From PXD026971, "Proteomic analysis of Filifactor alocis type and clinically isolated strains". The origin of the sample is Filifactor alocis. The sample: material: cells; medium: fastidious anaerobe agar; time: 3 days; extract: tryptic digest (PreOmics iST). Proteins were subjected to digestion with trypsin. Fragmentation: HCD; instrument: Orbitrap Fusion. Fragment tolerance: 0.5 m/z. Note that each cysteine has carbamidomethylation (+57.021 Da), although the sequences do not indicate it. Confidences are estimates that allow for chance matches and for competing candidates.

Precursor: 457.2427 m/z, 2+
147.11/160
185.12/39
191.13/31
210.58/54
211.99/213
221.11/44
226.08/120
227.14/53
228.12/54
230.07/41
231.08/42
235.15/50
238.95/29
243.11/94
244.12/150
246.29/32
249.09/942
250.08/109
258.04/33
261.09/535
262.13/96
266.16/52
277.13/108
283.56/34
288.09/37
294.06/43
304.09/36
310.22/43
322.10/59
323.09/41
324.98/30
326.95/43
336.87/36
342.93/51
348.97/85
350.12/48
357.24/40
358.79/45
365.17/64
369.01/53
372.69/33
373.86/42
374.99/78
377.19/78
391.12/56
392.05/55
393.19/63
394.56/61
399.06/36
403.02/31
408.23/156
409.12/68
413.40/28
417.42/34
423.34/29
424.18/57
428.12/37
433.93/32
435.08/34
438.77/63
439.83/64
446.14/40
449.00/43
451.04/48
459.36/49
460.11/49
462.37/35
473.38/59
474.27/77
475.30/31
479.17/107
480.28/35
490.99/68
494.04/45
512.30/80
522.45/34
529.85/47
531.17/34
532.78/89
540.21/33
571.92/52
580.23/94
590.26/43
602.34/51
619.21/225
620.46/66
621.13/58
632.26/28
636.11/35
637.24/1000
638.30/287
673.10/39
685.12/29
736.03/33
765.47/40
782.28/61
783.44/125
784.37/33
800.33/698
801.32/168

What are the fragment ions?
147.11 -> y1; 243.11 -> y2-18; 244.12 -> y2-17; 249.09 -> a2; 261.09 -> y2; 277.13 -> b2; 408.23 -> y3; 435.08 -> b4; 479.17 -> y4; 480.28 -> y4 isotope; 580.23 -> y5; 619.21 -> y6-18; 637.24 -> y6; 638.30 -> y6 isotope; 800.33 -> y7; 801.32 -> y7 isotope

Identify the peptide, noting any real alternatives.
1. IYGTAFNK [very strong]

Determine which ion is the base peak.
m/z 637.24 is identified as y6, representing the last 6 residues (GTAFNK), charge 1+.

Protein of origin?
Threonine--tRNA ligase (thrS, D6GSX3), residues 216 to 223.

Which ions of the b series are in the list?
b2 and b4.

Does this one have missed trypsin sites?
There are none.